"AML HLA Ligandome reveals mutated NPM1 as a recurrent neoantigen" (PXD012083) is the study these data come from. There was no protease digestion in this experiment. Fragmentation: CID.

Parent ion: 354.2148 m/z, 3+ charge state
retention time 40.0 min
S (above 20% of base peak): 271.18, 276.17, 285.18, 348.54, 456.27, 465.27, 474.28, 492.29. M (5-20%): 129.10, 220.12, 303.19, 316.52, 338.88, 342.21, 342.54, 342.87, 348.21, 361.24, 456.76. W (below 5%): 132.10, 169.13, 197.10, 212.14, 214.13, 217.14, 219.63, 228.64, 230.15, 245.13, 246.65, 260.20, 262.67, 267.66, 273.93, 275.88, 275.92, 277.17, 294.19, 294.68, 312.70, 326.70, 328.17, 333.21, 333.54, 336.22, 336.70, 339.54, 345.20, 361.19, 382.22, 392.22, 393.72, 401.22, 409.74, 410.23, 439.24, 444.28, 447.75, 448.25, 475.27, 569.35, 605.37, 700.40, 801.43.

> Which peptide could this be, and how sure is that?
GRNKIMTKL
Confidence in the match: 99%
Runners-up: none

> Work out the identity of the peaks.
  132.10 y1
  260.20 y2
  361.24 y3
  492.29 y4
  246.65 y4²⁺
  605.37 y5
  303.19 y5²⁺
  214.13 b2
  328.17 b3
  456.27 b4
  228.64 b4²⁺
  569.35 b5
  285.18 b5²⁺
  700.40 b6
  401.22 b7²⁺
  465.27 b8²⁺
  474.28 y4-H2O
  294.19 y5-H2O²⁺
  197.10 b2-NH3
  439.24 b4-NH3
  219.63 b4-H2O²⁺
  220.12 b4-NH3²⁺
  276.17 b5-H2O²⁺
  392.22 b7-H2O²⁺
  456.76 b8-NH3²⁺
  348.21 parent-H2O³⁺
  348.54 parent-NH3³⁺
  212.14 internal-TK-H2O
  217.14 internal-IM-CO
  230.15 internal-TK
  245.13 internal-IM
  361.19 internal-MTK

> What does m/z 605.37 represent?
m/z 605.37: y5, the last 5 residues (IMTKL), charge 1+.

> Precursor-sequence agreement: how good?
Referenced to the computed m/z of 354.2147, the error is +0.3 ppm.